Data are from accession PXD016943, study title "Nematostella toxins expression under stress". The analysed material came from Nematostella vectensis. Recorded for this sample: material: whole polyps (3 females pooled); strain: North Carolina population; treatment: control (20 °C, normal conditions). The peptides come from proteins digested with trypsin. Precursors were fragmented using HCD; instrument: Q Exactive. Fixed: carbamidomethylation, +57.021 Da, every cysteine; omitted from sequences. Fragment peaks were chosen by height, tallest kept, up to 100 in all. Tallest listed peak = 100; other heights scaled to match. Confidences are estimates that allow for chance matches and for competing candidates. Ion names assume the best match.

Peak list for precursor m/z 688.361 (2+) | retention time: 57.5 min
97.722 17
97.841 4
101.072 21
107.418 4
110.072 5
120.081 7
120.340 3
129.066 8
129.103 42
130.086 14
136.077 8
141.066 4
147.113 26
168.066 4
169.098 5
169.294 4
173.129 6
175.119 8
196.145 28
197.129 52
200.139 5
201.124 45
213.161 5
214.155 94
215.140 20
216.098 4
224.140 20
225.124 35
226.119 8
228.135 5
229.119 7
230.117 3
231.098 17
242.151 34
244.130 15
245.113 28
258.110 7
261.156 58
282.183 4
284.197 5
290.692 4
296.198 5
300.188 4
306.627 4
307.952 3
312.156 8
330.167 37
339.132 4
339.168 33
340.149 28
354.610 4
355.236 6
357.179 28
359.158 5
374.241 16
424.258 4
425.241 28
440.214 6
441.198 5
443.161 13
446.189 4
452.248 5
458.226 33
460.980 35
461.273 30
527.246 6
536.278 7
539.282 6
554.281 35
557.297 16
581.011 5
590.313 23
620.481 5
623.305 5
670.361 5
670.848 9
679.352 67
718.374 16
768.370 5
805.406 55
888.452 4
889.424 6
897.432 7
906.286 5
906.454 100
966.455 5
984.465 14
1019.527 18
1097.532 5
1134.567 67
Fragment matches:
- 906.454: y8+
- 214.155: a2+
- 679.352: p-H2O++
- 1134.567: y10+
- 261.156: y2+
- 805.406: y7+
- 197.129: internal IT-H2O
- 201.124: internal SI
- 129.103: y1-H2O+
- 330.167: internal DIT
- 554.281: b5-NH3+
- 225.124: b2-NH3+
- 242.151: b2+
- 339.168: b3-H2O+
- 458.226: internal QESI
- 461.273: y4+
- 357.179: b3+
- 340.149: b3-NH3+
- 147.113: y1+
- 590.313: y5+
- 101.072: a1+
- 224.140: b2-H2O+
- 215.140: internal IT
- 718.374: y6+
- 374.241: y3+
- 244.130: y2-NH3+
- 130.086: y1-NH3+
- 984.465: b9-H2O+
- 312.156: internal DIT-H2O
- 229.119: internal LD
- 897.432: b8-H2O+
- 258.110: internal QE
- 889.424: y8-NH3+
- 173.129: internal SI-CO
- 200.139: internal IN-CO
- 452.248: b4-H2O+
- 228.135: internal IN
- 216.098: internal SQ
- 446.189: internal TSQE
- 888.452: y8-H2O+
Possible identities:
1. QLDITSQESINK (99%)
PTMs: none; Molecular formula: C57H98N16O23; Explained intensity: 73%; Protein's organism: Nematostella vectensis; Precursor neutral mass: 1374.707 Da